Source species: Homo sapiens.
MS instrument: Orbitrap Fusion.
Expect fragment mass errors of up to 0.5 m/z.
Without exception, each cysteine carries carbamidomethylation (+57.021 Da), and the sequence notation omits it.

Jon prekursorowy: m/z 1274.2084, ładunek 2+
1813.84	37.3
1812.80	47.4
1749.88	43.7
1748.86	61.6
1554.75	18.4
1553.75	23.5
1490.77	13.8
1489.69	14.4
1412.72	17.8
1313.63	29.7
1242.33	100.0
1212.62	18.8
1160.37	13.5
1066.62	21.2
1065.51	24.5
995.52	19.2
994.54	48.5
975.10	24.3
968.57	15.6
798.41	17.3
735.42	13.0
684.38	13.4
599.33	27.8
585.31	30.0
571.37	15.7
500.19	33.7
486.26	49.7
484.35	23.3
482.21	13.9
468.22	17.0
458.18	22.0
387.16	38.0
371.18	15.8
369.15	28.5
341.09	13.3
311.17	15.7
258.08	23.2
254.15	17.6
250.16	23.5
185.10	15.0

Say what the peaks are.
254.15 (y2), 369.15 (b4-H2O), 387.16 (b4), 458.18 (a5), 468.22 (b5-H2O), 484.35 (y4), 486.26 (b5), 571.37 (a6), 585.31 (y5), 599.33 (b6), 684.38 (y6), 735.42 (b7), 798.41 (y7), 975.10 (y18++), 994.54 (y9), 995.52 (y9 isotope), 1065.51 (y10), 1160.37 (y22++), 1212.62 (y11), 1313.63 (y12), 1412.72 (y13), 1553.75 (b15), 1554.75 (b15 isotope), 1812.80 (y17), 1813.84 (y17 isotope)

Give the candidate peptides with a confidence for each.
VETGVLK[+8.0142]PGM[+15.9949]VVTFAPVNVTTEVK[+8.0142], probability 99%